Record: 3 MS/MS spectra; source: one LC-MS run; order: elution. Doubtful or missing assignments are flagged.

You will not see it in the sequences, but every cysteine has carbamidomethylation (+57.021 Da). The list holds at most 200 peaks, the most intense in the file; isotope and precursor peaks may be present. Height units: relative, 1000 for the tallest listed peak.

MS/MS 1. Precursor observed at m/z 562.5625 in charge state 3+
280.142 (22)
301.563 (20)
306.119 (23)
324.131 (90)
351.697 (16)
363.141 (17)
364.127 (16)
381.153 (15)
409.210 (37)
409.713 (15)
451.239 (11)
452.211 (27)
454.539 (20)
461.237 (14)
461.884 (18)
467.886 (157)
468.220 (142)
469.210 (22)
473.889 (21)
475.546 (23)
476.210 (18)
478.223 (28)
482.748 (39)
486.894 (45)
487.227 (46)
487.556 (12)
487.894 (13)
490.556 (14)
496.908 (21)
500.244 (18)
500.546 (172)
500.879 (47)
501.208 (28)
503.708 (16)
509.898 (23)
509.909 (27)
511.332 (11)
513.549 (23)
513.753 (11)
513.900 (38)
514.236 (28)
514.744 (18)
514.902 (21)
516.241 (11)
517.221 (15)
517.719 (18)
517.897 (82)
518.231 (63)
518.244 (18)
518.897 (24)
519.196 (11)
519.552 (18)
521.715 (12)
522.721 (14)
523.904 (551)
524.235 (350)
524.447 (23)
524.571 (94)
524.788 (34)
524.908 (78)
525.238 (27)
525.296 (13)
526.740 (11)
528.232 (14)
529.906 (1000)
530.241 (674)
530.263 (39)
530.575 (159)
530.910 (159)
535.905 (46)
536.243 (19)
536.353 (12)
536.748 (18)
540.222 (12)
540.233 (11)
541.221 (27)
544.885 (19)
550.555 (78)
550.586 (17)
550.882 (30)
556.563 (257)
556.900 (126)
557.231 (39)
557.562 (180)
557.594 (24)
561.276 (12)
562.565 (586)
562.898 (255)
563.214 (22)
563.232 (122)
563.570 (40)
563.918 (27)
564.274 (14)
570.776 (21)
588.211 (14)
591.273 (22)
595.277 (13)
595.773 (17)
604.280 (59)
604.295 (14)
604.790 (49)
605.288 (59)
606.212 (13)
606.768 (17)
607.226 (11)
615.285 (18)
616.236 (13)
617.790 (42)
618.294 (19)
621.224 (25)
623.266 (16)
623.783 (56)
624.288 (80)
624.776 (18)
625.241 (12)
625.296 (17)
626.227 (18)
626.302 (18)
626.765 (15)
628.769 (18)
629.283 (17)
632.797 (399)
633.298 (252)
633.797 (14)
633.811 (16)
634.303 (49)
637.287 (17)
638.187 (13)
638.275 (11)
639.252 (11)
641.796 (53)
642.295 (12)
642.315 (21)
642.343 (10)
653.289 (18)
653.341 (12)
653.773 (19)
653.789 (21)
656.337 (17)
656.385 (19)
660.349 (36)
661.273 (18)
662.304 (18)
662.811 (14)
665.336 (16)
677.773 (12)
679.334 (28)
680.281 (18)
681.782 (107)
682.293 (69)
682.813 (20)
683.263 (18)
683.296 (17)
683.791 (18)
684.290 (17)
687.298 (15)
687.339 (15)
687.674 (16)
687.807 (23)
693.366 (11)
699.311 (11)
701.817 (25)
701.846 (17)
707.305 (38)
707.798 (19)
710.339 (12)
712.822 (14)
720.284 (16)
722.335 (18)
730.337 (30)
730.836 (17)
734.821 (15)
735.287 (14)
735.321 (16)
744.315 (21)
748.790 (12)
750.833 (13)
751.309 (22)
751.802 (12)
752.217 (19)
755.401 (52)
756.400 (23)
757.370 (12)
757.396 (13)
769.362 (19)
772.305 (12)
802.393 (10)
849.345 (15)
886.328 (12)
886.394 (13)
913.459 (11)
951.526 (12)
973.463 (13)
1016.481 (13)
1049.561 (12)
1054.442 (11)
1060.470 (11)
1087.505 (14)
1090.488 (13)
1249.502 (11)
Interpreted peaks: 306.119 -> b3-18 | 324.131 -> b3 | 351.697 -> y5(2+) | 363.141 -> b4-18 | 381.153 -> b4 | 409.210 -> y6(2+) | 409.713 -> y6(2+) isotope | 482.748 -> y7(2+) | 500.546 -> y12(3+) | 500.879 -> y12(3+) isotope | 519.552 -> y13(3+) | 521.715 -> b10-98(2+) | 529.906 -> precursor-98(3+) | 530.241 -> precursor-98(3+) isotope | 530.575 -> precursor-98(3+) 2nd isotope | 530.910 -> precursor-98(3+) 3rd isotope | 556.563 -> precursor-18(3+) | 556.900 -> precursor-18(3+) isotope | 557.231 -> precursor-18(3+) 2nd isotope | 562.565 -> precursor(3+) | 562.898 -> precursor(3+) isotope | 563.232 -> precursor(3+) 2nd isotope | 563.570 -> precursor(3+) 3rd isotope | 604.280 -> y10-98(2+) | 626.227 -> b11-18(2+) | 632.797 -> y11-98(2+) | 633.298 -> y11-98(2+) isotope | 633.797 -> y11-98(2+) 2nd isotope | 653.289 -> y10(2+) | 653.789 -> y10(2+) isotope | 681.782 -> y11(2+) | 683.263 -> b12-17(2+) | 707.305 -> b13-98(2+) | 886.328 -> b9-98
Ranking:
1) EGHGS[Phospho]SSFDRELER (confidence 50%)
2) EGHGSS[Phospho]SFDRELER (confidence 25%)
3) EGHGSSS[Phospho]FDRELER (confidence 15%)
Positional isomers that this scan does not fully resolve.

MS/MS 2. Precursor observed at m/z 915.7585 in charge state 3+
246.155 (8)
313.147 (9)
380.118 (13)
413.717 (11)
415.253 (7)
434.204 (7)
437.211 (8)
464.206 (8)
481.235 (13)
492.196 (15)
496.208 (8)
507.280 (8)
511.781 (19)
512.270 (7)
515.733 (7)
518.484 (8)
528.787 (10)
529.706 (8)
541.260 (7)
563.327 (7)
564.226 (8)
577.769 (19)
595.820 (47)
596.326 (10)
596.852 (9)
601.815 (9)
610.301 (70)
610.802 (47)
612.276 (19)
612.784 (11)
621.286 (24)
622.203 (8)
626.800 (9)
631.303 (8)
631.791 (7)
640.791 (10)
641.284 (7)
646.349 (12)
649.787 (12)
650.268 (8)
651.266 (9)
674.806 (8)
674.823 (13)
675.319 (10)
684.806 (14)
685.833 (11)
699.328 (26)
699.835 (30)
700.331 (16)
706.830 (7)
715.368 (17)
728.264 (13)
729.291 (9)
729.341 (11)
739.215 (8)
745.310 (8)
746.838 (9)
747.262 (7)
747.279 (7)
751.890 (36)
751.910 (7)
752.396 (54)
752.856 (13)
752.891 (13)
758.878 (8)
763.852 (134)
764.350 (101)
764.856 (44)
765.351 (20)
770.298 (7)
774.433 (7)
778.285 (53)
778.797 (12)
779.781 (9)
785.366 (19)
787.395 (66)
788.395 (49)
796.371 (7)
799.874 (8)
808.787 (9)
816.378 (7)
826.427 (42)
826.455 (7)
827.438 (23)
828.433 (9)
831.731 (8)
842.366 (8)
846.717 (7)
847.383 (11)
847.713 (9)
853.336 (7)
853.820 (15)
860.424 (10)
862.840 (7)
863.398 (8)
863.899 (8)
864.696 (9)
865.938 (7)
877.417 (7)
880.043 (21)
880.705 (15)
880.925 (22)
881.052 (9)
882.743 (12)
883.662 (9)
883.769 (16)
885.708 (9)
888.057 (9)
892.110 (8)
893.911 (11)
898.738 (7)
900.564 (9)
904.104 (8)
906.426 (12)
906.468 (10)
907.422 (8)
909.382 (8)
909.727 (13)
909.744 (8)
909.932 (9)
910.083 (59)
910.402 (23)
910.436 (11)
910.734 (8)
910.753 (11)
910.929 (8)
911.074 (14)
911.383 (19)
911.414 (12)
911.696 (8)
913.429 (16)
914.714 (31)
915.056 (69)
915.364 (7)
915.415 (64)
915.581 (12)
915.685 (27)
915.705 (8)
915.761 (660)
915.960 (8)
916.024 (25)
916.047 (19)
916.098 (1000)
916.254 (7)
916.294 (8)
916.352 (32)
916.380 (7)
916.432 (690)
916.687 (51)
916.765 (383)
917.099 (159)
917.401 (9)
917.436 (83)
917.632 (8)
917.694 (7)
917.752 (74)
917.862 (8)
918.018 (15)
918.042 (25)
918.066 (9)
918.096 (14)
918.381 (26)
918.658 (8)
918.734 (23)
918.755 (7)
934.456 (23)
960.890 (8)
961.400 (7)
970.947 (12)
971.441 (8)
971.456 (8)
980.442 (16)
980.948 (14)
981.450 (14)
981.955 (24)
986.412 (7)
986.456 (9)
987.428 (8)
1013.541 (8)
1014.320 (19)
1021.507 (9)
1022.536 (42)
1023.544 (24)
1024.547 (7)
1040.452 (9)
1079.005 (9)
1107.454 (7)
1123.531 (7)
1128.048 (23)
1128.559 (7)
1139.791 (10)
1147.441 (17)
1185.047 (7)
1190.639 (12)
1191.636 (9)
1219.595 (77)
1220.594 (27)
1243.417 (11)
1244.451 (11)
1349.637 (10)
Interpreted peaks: 380.118 -> b3 | 413.717 -> y8(2+) | 511.781 -> y10(2+) | 595.820 -> y12(2+) | 596.326 -> y12(2+) isotope | 646.349 -> y13(2+) | 751.890 -> y15(2+) | 752.396 -> y15(2+) isotope | 752.891 -> y15(2+) 2nd isotope | 826.427 -> y8 | 827.438 -> y8 isotope | 909.744 -> precursor-18(3+) | 1014.320 -> b9 | 1022.536 -> y10 | 1023.544 -> y10 isotope | 1024.547 -> y10 2nd isotope | 1190.639 -> y12 | 1191.636 -> y12 isotope | 1243.417 -> b11
Ranking:
1) T[Phospho]PTPST[Phospho]PGDTQPNTPAPVPPAEDGIK (confidence 30%)
2) T[Phospho]PTPS[Phospho]TPGDTQPNTPAPVPPAEDGIK (confidence 25%)
3) TPT[Phospho]PST[Phospho]PGDTQPNTPAPVPPAEDGIK (confidence 10%)
4) TPT[Phospho]PS[Phospho]TPGDTQPNTPAPVPPAEDGIK (confidence 5%)
Positional isomers that this scan does not fully resolve.

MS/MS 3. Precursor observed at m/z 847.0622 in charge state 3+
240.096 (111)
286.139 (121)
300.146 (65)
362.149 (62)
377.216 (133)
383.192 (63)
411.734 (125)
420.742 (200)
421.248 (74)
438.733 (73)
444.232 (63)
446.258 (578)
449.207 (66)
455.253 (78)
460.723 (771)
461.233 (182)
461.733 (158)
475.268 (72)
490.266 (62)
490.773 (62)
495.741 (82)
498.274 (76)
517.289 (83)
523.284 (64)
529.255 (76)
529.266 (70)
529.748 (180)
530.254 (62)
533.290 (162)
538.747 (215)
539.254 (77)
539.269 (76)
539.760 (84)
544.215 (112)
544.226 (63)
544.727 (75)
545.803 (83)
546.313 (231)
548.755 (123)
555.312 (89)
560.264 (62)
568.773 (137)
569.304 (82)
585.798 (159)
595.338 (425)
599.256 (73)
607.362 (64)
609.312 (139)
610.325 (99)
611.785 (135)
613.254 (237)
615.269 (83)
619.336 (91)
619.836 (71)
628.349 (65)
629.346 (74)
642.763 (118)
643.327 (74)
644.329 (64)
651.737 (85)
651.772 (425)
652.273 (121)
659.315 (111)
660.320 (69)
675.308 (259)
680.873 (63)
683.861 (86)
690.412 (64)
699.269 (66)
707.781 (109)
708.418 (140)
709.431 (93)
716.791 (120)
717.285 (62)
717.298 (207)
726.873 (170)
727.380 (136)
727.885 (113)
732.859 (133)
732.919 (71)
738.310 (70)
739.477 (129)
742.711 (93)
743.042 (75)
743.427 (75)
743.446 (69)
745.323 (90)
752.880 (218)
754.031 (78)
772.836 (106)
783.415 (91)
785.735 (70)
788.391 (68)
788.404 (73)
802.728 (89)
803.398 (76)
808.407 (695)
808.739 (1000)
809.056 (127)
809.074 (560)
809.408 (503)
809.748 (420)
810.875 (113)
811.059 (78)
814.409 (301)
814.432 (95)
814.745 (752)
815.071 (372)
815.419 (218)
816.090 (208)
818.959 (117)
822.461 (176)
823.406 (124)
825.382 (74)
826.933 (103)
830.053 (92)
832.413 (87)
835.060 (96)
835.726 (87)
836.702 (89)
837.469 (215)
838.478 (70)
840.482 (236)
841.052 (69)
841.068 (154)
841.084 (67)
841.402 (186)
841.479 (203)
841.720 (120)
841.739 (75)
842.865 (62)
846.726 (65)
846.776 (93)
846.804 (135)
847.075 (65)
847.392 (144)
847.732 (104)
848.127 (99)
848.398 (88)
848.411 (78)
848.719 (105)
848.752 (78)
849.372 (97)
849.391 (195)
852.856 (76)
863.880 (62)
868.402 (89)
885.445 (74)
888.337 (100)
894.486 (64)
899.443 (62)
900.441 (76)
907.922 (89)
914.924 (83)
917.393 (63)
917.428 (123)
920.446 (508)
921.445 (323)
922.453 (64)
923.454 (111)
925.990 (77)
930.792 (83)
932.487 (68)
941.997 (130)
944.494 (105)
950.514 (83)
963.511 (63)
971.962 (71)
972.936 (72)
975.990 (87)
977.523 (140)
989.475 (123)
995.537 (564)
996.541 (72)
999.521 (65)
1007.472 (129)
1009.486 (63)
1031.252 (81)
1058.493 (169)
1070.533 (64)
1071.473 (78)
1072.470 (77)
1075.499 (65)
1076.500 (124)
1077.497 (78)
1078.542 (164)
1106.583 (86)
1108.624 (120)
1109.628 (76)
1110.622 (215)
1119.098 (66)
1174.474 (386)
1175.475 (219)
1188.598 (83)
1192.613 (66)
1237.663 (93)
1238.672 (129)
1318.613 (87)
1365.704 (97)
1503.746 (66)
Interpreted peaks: 286.139 -> b3 | 383.192 -> b4 | 411.734 -> y8-98(2+) | 446.258 -> y4 | 460.723 -> y8(2+) | 538.747 -> y10-98(2+) | 544.226 -> y9(2+) | 544.727 -> y9(2+) isotope | 595.338 -> b6 | 613.254 -> y5 | 642.763 -> y11-18(2+) | 651.772 -> y11(2+) | 652.273 -> y11(2+) isotope | 690.412 -> b7-18 | 707.781 -> y12-17(2+) | 708.418 -> b7 | 772.836 -> y13(2+) | 814.409 -> precursor-98(3+) | 814.745 -> precursor-98(3+) isotope | 822.461 -> y8-98 | 823.406 -> y7 | 837.469 -> b8 | 838.478 -> b8 isotope | 841.068 -> precursor-18(3+) | 841.402 -> precursor-18(3+) isotope | 841.739 -> precursor-18(3+) 2nd isotope | 842.865 -> y15-18(2+) | 894.486 -> b9 | 920.446 -> y8 | 921.445 -> y8 isotope | 922.453 -> y8 2nd isotope | 972.936 -> y17(2+) | 977.523 -> b10-18 | 989.475 -> y9-98 | 995.537 -> b10 | 996.541 -> b10 isotope | 1076.500 -> y10-98 | 1077.497 -> y10-98 isotope | 1078.542 -> y20-98(2+) | 1108.624 -> b11 | 1109.628 -> b11 isotope | 1174.474 -> y10 | 1175.475 -> y10 isotope | 1237.663 -> b12 | 1238.672 -> b12 isotope | 1365.704 -> b13
Ranking:
1) TPSPLVLEGTIEQSS[Phospho]PPLS[Phospho]PTTK (confidence 50%)
2) TPSPLVLEGTIEQS[Phospho]SPPLS[Phospho]PTTK (confidence 45%)
Positional isomers that this scan does not fully resolve.

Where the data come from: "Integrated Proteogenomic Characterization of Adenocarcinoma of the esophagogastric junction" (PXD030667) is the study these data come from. The biological material was derived from Homo sapiens. The protease used was trypsin. Instrument | autoflex.